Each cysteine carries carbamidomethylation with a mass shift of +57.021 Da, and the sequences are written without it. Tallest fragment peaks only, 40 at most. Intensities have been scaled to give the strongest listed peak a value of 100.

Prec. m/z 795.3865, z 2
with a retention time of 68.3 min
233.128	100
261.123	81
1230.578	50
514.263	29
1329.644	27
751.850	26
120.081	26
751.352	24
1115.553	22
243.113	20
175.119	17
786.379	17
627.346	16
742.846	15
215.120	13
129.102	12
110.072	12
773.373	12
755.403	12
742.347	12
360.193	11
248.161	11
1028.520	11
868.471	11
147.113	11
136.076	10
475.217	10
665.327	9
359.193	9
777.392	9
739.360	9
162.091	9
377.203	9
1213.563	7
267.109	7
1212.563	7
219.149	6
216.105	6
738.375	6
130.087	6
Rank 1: [+42.0106]-AFVDSCLQLHETK, moderate, 80%
Observed mass: 1588.758 Da
Fragment assignments: Imm-H = 110.072 | Imm-F = 120.081 | y1-H2O = 129.102 | y1-NH3 = 130.087 | y1 = 147.113 | a2 = 233.128 | b2-H2O = 243.113 | y2 = 248.161 | b2 = 261.123 | internal-HE = 267.109 | y3-H2O = 359.193 | b3 = 360.193 | y3 = 377.203 | b4 = 475.217 | y4 = 514.263 | y5 = 627.346 | y11 2+ = 665.327 | y6-NH3 = 738.375 | y6 = 755.403 | prec-H2O 2+ = 786.379 | y8 = 1028.520 | y9 = 1115.553 | y10-H2O = 1212.563 | b10 = 1213.563 | y10 = 1230.578 | y11 = 1329.644

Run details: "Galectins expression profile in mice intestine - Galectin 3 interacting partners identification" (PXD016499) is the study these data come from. organism=Mus musculus. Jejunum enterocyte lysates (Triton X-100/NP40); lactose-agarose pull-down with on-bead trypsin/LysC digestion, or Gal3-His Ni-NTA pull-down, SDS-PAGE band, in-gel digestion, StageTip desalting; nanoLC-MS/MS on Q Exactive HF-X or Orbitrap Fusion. Sample conditions: strain: C57BL/6; material: jejunum enterocytes. Proteins were subjected to digestion with trypsin. Fragmentation | HCD.